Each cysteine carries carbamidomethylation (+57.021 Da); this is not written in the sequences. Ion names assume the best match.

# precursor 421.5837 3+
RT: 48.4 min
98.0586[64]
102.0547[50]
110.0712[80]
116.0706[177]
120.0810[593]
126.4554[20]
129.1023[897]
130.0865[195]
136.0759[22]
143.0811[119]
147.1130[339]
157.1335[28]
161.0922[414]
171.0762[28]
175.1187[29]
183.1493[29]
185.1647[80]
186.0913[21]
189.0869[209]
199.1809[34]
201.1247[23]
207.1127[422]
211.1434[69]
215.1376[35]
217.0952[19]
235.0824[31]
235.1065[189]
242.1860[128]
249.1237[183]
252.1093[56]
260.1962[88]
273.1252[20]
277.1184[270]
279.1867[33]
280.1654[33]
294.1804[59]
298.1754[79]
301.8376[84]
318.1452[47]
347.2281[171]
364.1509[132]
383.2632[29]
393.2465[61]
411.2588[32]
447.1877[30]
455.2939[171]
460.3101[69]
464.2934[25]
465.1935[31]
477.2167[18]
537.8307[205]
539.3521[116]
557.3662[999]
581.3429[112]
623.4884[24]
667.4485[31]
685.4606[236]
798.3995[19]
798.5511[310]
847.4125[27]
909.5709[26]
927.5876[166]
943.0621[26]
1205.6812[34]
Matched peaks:
102.0547,imm. E
120.0810,imm. F
129.1023,y1-H2O
130.0865,y1-NH3
147.1130,y1
161.0922,a2
171.0762,b2-H2O
183.1493,PL-CO internal
189.0869,b2
201.1247,LS internal
207.1127,SF-CO internal
211.1434,PL internal
217.0952,SF-H2O internal
235.1065,SF internal
242.1860,y2-H2O
249.1237,FE-CO internal
260.1962,y2
277.1184,FE internal
279.1867,y5 2+
280.1654,PLS-H2O internal
298.1754,PLS internal
318.1452,b3-H2O
347.2281,y3
364.1509,SFE internal
411.2588,PLSL internal
447.1877,b4-H2O
455.2939,y8-H2O 2+
460.3101,y4
464.2934,y8 2+
465.1935,b4
537.8307,y9 2+
539.3521,y5-H2O
557.3662,y5
581.3429,y10 2+
667.4485,y6-H2O
685.4606,y6
798.5511,y7
909.5709,y8-H2O
927.5876,y8
Best hit: TSFELKPLSLK
Conf.: confident
Other possibilities: none in contention
Monoisotopic mass: 1261.7282 Da | Matched intensity: 86% | Bonds covered: 10 of 10 | From protein: Carrier domain-containing protein (SMACR_06097, A0A8S8ZRY0) | Protein positions: 1207-1217 | Organism: Sordaria macrospora

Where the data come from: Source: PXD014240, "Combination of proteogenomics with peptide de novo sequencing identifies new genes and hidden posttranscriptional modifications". Sample origin: Sordaria macrospora. Sample conditions: strain: R19027 (wild type); genotype: wild type; genome: PRJNA391581; material: mycelium; time: 7 days; medium: BMM liquid medium; method: trypsin digestion, pH 8. The enzyme used for digestion was trypsin.